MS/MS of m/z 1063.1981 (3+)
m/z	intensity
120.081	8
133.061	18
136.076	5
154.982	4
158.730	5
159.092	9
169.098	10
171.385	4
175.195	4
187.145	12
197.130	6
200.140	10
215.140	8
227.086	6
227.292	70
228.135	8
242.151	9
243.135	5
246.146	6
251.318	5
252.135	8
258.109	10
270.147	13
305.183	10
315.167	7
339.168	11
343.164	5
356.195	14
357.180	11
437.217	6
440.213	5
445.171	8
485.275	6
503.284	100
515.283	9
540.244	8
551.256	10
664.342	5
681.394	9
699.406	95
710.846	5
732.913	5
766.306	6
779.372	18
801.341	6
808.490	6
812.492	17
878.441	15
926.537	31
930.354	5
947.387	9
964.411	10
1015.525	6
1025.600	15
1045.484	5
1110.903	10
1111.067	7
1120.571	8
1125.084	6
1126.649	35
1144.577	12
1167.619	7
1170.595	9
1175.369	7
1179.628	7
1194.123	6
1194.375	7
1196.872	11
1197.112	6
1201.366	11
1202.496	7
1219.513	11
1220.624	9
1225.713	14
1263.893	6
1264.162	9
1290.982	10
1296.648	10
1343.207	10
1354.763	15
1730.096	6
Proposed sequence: GNGTDLENYSWIQNLQEVTVNIPVPTGTK
Match confidence: good
Elemental formula: C140H219N37O48
Intensity explained: 54%
Bond coverage: 12 of 28
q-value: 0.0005
Measured neutral mass: 3186.572 Da
Ion assignments:
* 305.18 = y3
* 503.28 = y5
* 699.41 = y7
* 812.49 = y8
* 926.54 = y9
* 1025.60 = y10
* 1126.65 = y11
* 1225.71 = y12
* 1354.76 = y13
* 1194.12 = y21(2+)
* 445.17 = b5
* 801.34 = b8
* 964.41 = b9
* 485.28 = y5-H2O
* 681.39 = y7-H2O
* 732.91 = y14-H2O(2+)
* 540.24 = b6-H2O
* 947.39 = b9-NH3
* 1219.51 = b11-H2O
* 197.13 = internal PV
* 200.14 = internal NL-CO
* 215.14 = internal LE-CO
* 228.14 = internal NL
* 242.15 = internal IQ
* 243.14 = internal LE
* 258.11 = internal QE
* 315.17 = internal TVN
* 339.17 = internal LEN-H2O
* 356.20 = internal IQN
* 357.18 = internal LEN
* 136.08 = imm Y
* 159.09 = imm W

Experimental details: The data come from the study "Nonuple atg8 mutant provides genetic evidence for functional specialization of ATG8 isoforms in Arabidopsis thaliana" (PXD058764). Species: Arabidopsis thaliana. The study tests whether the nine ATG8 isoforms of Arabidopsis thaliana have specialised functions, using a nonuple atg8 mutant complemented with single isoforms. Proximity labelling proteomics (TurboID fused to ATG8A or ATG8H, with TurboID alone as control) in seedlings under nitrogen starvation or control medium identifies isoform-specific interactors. Recorded for this sample: strain: Col-0; material: seedlings, 7-day-old; extract: streptavidin pull-down of biotinylated proteins, on-bead trypsin digest. For digestion, trypsin was used. Recorded with HCD fragmentation (instrument: Orbitrap Exploris 480).